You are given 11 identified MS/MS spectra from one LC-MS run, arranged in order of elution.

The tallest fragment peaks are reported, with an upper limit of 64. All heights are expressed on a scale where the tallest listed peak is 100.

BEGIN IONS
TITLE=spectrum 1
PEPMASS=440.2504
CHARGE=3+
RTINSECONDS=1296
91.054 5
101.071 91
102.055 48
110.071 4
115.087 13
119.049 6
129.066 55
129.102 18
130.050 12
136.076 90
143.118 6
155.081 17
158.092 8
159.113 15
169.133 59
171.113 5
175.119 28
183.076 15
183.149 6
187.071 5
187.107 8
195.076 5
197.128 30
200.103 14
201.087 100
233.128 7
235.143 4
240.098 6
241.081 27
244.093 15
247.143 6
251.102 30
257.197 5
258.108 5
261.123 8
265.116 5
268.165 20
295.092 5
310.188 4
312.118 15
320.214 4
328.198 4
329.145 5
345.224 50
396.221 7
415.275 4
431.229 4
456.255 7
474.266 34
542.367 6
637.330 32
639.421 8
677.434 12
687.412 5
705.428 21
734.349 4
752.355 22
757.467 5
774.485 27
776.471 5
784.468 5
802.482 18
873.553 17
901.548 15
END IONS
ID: KKVSVYPVAQEA 90%
Fragment matches:
m/z 101.07: Q immonium
m/z 102.06: E immonium
m/z 129.10: b2(2+)
m/z 136.08: Y immonium
m/z 201.09: y2-H2O
m/z 257.20: b2
m/z 268.17: int(PVA)
m/z 329.15: y3-H2O
m/z 396.22: int(PVAQ)
m/z 431.23: int(YPVA)
m/z 542.37: b5
m/z 677.43: a6
m/z 687.41: b6-H2O
m/z 705.43: b6
m/z 774.49: a7
m/z 784.47: b7-H2O
m/z 802.48: b7
m/z 873.55: a8
m/z 901.55: b8

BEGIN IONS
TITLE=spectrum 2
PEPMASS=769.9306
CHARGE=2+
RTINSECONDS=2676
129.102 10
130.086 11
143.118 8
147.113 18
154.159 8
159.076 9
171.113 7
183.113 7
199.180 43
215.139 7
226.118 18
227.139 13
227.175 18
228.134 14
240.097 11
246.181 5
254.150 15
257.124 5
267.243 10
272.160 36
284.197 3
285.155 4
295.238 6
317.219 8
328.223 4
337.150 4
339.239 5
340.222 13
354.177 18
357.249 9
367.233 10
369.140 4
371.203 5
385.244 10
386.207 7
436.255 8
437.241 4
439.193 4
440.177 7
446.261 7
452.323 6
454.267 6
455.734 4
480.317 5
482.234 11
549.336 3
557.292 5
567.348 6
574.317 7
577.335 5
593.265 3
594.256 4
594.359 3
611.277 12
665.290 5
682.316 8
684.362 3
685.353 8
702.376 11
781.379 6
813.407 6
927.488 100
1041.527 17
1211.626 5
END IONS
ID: LLTGLNPQQQEAVK 99%
Fragment matches:
m/z 129.10: y1-H2O
m/z 130.09: y1-NH3
m/z 143.12: int(GL-CO)
m/z 147.11: y1
m/z 159.08: int(TG)
m/z 171.11: int(GL)
m/z 199.18: a2
m/z 215.14: int(LT)
m/z 226.12: int(PQ)
m/z 227.18: b2
m/z 228.13: int(LN)
m/z 246.18: y2
m/z 254.15: int(LTG-H2O)
m/z 257.12: int(QQ)
m/z 272.16: int(LTG)
m/z 285.16: int(GLN)
m/z 317.22: y3
m/z 328.22: b3
m/z 354.18: int(PQQ)
m/z 357.25: a4
m/z 367.23: b4-H2O
m/z 385.24: b4
m/z 446.26: y4
m/z 455.73: y8-NH3(2+)
m/z 480.32: b5-H2O
m/z 482.23: int(PQQQ)
m/z 557.29: y5-NH3
m/z 574.32: y5
m/z 594.36: b6-H2O
m/z 611.28: int(PQQQE)
m/z 682.32: int(PQQQEA)
m/z 684.36: y6-H2O
m/z 685.35: y6-NH3
m/z 702.38: y6
m/z 813.41: y7-NH3
m/z 927.49: y8
m/z 1041.53: y9
m/z 1211.63: y11

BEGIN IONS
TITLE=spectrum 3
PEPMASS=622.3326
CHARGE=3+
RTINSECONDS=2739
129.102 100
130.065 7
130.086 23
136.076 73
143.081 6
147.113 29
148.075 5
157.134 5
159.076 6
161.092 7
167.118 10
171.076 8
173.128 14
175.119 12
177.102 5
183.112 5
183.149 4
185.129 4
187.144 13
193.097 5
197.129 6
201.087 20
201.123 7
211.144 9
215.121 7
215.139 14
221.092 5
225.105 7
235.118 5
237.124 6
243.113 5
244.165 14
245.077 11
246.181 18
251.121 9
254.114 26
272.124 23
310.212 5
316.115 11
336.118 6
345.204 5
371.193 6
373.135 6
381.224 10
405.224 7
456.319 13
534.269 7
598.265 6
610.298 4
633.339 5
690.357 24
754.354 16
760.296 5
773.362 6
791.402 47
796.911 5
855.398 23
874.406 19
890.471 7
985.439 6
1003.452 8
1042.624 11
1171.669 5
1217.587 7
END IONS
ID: KMFSAEETLSREPLVK 90%
Fragment matches:
m/z 129.10: y1-H2O
m/z 130.09: y1-NH3
m/z 147.11: y1
m/z 243.11: b2-NH3
m/z 246.18: y2
m/z 456.32: y4
m/z 1042.62: y9
m/z 1171.67: y10
Further peaks fit a co-eluting peptide: YGDEAITLETYNDHPK (3+, m/z 622.62): b2 221.09, y2 244.17, b3 336.12, y3 381.22, y5 610.30, y6 773.36, y7 874.41, y8 1003.45, y10 1217.59

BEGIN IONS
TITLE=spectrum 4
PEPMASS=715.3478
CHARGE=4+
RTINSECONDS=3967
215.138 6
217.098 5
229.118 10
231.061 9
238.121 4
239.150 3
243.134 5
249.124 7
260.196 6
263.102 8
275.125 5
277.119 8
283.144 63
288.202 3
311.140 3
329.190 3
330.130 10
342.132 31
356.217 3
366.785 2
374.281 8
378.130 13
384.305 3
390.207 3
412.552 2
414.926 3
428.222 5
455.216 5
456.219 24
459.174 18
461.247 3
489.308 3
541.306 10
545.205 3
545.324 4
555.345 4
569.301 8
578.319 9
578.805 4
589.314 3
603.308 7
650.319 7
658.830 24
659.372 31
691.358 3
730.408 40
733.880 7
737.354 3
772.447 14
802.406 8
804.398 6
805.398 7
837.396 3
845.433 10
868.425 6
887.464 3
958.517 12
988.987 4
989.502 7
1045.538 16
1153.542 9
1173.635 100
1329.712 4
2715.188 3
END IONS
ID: YFDDVEIIEMHHDQKLDAPSGTGLK 90%
Fragment matches:
m/z 260.20: y2
m/z 283.14: a2
m/z 311.14: b2
m/z 330.13: int(DDV)
m/z 356.22: int(EII)
m/z 378.13: int(FDD)
m/z 459.17: int(DDVE)
m/z 659.37: y7
m/z 730.41: y8
m/z 733.88: y14(2+)
m/z 802.41: y15(2+)
m/z 845.43: y9
m/z 958.52: y10
m/z 988.99: y18(2+)
m/z 1045.54: y19(2+)
m/z 1329.71: y13

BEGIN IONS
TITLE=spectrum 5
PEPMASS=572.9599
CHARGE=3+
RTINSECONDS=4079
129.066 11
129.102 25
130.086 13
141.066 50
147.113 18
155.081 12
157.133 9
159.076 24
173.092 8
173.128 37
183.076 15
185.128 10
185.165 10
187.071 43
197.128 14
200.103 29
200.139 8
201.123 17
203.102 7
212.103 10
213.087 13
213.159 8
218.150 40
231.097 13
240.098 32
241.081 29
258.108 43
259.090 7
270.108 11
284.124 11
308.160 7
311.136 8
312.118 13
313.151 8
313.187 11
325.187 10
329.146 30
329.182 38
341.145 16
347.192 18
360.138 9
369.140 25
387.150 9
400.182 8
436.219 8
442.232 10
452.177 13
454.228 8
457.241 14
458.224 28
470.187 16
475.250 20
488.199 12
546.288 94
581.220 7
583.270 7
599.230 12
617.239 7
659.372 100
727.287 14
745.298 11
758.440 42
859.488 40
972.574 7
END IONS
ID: ADATEEQITVLAQEAK 99%
Fragment matches:
m/z 129.10: y1-H2O
m/z 130.09: y1-NH3
m/z 147.11: y1
m/z 155.08: int(AT-H2O)
m/z 157.13: int(LA-CO)
m/z 159.08: a2
m/z 173.09: int(AT)
m/z 185.13: int(LA)
m/z 185.17: int(VL-CO)
m/z 187.07: b2
m/z 200.10: int(AQ)
m/z 200.14: y2-H2O
m/z 201.12: y2-NH3
m/z 203.10: int(TE-CO)
m/z 213.09: int(TE-H2O)
m/z 213.16: int(VL)
m/z 218.15: y2
m/z 231.10: int(TE)
m/z 240.10: b3-H2O
m/z 241.08: int(EE-H2O)
m/z 258.11: b3
m/z 259.09: int(EE)
m/z 311.14: int(AQE-H2O)
m/z 313.19: int(LAQ)
m/z 329.15: int(AQE)
m/z 329.18: y3-H2O
m/z 341.15: b4-H2O
m/z 347.19: y3
m/z 360.14: int(TEE)
m/z 369.14: int(EEQ-H2O)
m/z 387.15: int(EEQ)
m/z 400.18: int(AQEA)
m/z 442.23: int(LAQE)
m/z 457.24: y4-H2O
m/z 458.22: y4-NH3
m/z 470.19: b5-H2O
m/z 475.25: y4
m/z 488.20: b5
m/z 546.29: y5
m/z 599.23: b6-H2O
m/z 617.24: b6
m/z 659.37: y6
m/z 727.29: b7-H2O
m/z 745.30: b7
m/z 758.44: y7
m/z 859.49: y8
m/z 972.57: y9

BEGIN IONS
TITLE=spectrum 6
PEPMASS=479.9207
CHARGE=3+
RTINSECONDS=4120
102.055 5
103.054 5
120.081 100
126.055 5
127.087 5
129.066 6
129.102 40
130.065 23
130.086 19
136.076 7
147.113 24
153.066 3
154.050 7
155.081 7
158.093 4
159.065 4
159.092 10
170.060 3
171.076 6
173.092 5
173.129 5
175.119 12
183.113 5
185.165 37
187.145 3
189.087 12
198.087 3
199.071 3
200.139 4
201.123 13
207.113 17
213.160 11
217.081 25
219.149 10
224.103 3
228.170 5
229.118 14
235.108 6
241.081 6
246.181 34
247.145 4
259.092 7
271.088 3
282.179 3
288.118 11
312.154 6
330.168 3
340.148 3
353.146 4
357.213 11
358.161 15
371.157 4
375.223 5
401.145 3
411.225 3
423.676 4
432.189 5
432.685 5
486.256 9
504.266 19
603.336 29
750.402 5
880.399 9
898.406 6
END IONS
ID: VLSEATSFVEEVK 99%
Fragment matches:
m/z 102.06: E immonium
m/z 120.08: F immonium
m/z 129.10: y1-H2O
m/z 130.09: y1-NH3
m/z 147.11: y1
m/z 155.08: int(AT-H2O)
m/z 171.08: int(TS-H2O)
m/z 173.09: int(AT)
m/z 173.13: int(LS-CO)
m/z 183.11: int(LS-H2O)
m/z 185.17: a2
m/z 189.09: int(TS)
m/z 199.07: int(SE-H2O)
m/z 201.12: int(LS)
m/z 207.11: int(SF-CO)
m/z 213.16: b2
m/z 217.08: int(SE)
m/z 219.15: int(FV-CO)
m/z 228.17: y2-H2O
m/z 229.12: int(VE)
m/z 235.11: int(SF)
m/z 241.08: int(EE-H2O)
m/z 246.18: y2
m/z 247.15: int(FV)
m/z 259.09: int(EE)
m/z 282.18: b3-H2O
m/z 288.12: int(SEA)
m/z 312.15: int(LSE-H2O)
m/z 330.17: int(LSE)
m/z 340.15: int(VEE-H2O)
m/z 357.21: y3-H2O
m/z 358.16: int(VEE)
m/z 375.22: y3
m/z 411.23: b4-H2O
m/z 486.26: y4-H2O
m/z 504.27: y4
m/z 603.34: y5
m/z 750.40: y6

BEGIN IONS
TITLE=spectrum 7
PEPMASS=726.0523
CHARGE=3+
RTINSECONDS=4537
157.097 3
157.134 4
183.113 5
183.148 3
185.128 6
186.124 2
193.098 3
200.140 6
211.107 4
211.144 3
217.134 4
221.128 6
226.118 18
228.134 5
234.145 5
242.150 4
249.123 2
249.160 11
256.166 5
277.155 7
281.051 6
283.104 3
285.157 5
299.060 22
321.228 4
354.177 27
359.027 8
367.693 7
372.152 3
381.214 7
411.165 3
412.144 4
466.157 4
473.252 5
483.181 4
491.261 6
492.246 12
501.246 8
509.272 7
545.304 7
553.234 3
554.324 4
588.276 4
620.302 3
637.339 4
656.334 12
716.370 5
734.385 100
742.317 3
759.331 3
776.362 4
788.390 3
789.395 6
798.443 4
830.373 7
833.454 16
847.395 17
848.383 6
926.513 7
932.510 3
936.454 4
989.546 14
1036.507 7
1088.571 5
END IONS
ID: YLAQNGEAIQVGVVPQQFSK 99%
Fragment matches:
m/z 157.10: int(VG)
m/z 157.13: int(LA-CO)
m/z 185.13: int(LA)
m/z 200.14: int(QV-CO)
m/z 226.12: int(PQ)
m/z 228.13: int(QV)
m/z 234.15: y2
m/z 242.15: int(IQ)
m/z 249.16: a2
m/z 256.17: int(VGV)
m/z 277.16: b2
m/z 285.16: int(QVG)
m/z 354.18: int(PQQ)
m/z 367.69: y6(2+)
m/z 372.15: int(NGEA)
m/z 381.21: y3
m/z 491.26: y4-H2O
m/z 492.25: y4-NH3
m/z 501.25: int(PQQF)
m/z 509.27: y4
m/z 588.28: int(PQQFS)
m/z 620.30: y5-NH3
m/z 637.34: y5
m/z 716.37: y6-H2O
m/z 734.39: y6
m/z 759.33: b7-NH3
m/z 776.36: b7
m/z 830.37: b8-NH3
m/z 833.45: y7
m/z 847.40: b8
m/z 989.55: y9
m/z 1088.57: precursor(2+)
Further peaks fit a co-eluting peptide: KPIGTGPFQVLTFDQGNQVK (3+, m/z 725.39): y5 545.30, y7 788.39, b9 926.51, y9 1036.51

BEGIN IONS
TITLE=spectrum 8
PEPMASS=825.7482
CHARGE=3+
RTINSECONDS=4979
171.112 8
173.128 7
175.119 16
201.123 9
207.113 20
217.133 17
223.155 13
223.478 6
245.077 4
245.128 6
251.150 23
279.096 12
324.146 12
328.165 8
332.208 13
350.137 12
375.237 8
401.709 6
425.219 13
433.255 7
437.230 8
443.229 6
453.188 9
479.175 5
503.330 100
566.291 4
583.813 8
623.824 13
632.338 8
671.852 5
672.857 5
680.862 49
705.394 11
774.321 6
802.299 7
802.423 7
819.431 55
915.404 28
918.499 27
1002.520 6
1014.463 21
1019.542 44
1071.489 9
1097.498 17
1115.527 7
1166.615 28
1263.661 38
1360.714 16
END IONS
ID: AYDEWHLVTPPFTVNSDKLSR 99%
Fragment matches:
m/z 173.13: int(VT-CO)
m/z 175.12: y1
m/z 201.12: int(VT)
m/z 207.11: a2
m/z 223.16: int(HL-CO)
m/z 245.08: int(DE)
m/z 245.13: y2-NH3
m/z 251.15: int(HL)
m/z 279.10: int(YD)
m/z 324.15: int(WH)
m/z 350.14: b3
m/z 375.24: y3
m/z 401.71: y7-NH3(2+)
m/z 437.23: int(WHL)
m/z 443.23: int(TPPF)
m/z 453.19: int(EWH)
m/z 479.18: b4
m/z 503.33: y4
m/z 583.81: y10(2+)
m/z 623.82: y11-NH3(2+)
m/z 632.34: y11(2+)
m/z 671.85: y12-H2O(2+)
m/z 680.86: y12(2+)
m/z 705.39: y6
m/z 819.43: y7
m/z 915.40: b7
m/z 918.50: y8
m/z 1002.52: y9-NH3
m/z 1014.46: b8
m/z 1019.54: y9
m/z 1097.50: b9-H2O
m/z 1115.53: b9
m/z 1166.62: y10
m/z 1263.66: y11
m/z 1360.71: y12

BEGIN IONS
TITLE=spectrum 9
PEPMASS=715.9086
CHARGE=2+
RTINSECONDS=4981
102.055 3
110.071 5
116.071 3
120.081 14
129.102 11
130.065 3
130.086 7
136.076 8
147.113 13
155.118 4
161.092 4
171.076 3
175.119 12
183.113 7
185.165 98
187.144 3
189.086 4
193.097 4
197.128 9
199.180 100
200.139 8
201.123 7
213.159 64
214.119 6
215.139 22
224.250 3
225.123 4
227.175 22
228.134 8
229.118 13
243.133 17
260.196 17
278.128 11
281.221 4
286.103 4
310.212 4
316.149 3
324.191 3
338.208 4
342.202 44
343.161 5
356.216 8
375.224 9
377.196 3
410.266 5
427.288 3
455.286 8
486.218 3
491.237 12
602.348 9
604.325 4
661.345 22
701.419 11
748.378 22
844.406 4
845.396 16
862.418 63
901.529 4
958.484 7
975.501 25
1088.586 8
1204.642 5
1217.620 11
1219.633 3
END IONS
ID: LITSDSLVNIDLK 99%
Fragment matches:
m/z 129.10: y1-H2O
m/z 130.09: y1-NH3
m/z 147.11: y1
m/z 199.18: a2
m/z 227.18: b2
m/z 260.20: y2
m/z 310.21: b3-H2O
m/z 316.15: int(DSL)
m/z 343.16: int(NID)
m/z 375.22: y3
m/z 602.35: y5
m/z 701.42: y6
m/z 901.53: y8
m/z 1204.64: y11
Further peaks fit a co-eluting peptide: LVELINSGLNVCR (2+, m/z 715.40): y1 175.12, b2 213.16, y2 278.13, b3 342.20, y3 377.20, b4 455.29, y4 491.24, y5 604.33, y6 661.35, y7 748.38, y8 862.42, y9 975.50, y10 1088.59

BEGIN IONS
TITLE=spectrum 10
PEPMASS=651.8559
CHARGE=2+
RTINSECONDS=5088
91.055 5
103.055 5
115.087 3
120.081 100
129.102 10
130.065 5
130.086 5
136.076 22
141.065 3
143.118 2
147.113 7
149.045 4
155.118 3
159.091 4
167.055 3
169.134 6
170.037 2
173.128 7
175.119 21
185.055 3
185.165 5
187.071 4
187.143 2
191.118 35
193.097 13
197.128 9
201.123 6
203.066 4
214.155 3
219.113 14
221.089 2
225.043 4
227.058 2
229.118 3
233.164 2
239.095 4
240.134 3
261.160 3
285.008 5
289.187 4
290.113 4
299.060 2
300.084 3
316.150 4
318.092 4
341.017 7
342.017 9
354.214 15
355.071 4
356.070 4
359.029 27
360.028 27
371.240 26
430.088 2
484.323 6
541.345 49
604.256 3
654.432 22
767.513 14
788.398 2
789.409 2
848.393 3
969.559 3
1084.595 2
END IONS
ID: FADSDLIGLPVR 99%
Fragment matches:
m/z 120.08: F immonium
m/z 169.13: int(PV-CO)
m/z 175.12: y1
m/z 185.06: int(DS-H2O)
m/z 187.07: int(AD)
m/z 191.12: a2
m/z 197.13: int(PV)
m/z 201.12: int(DL-CO)
m/z 203.07: int(DS)
m/z 219.11: b2
m/z 229.12: int(DL)
m/z 300.08: int(DSD-H2O)
m/z 316.15: int(SDL)
m/z 318.09: int(DSD)
m/z 354.21: y3-NH3
m/z 371.24: y3
m/z 484.32: y4
m/z 541.35: y5
m/z 654.43: y6
m/z 767.51: y7
m/z 1084.60: y10

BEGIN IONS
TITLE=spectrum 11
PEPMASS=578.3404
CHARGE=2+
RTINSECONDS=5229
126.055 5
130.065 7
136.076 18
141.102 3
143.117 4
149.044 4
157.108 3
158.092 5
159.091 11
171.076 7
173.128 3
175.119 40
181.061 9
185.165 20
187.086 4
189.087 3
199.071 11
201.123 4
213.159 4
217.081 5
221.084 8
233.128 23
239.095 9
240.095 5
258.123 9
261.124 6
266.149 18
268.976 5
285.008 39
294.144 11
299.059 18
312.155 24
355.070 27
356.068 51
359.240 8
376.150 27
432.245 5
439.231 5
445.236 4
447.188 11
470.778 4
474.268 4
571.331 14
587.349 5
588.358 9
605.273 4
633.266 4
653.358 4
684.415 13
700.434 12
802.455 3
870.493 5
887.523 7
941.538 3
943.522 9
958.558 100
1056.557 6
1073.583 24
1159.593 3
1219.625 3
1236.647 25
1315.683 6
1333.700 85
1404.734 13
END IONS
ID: LVNELLDLAR 90%
Fragment matches:
m/z 157.11: y1-H2O
m/z 158.09: y1-NH3
m/z 175.12: y1
m/z 185.17: a2
m/z 213.16: b2
m/z 359.24: y3
m/z 474.27: y4
m/z 587.35: y5
m/z 700.43: y6
m/z 943.52: y8
Further peaks fit a co-eluting peptide: ESLAPYDAWISGLRR (3+, m/z 578.64): b2 217.08, y5 588.36, y7 887.52, y8 958.56, y9 1073.58, y10 1236.65, y11 1333.70, y12 1404.73

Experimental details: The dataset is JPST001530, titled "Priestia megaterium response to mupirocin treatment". Sample species: Priestia megaterium NBRC 15308 = ATCC 14581. Conditions of this sample: strain: NBRC 15308 (ATCC 14581). Peptides were produced with trypsin as the protease. Instrument = Q Exactive.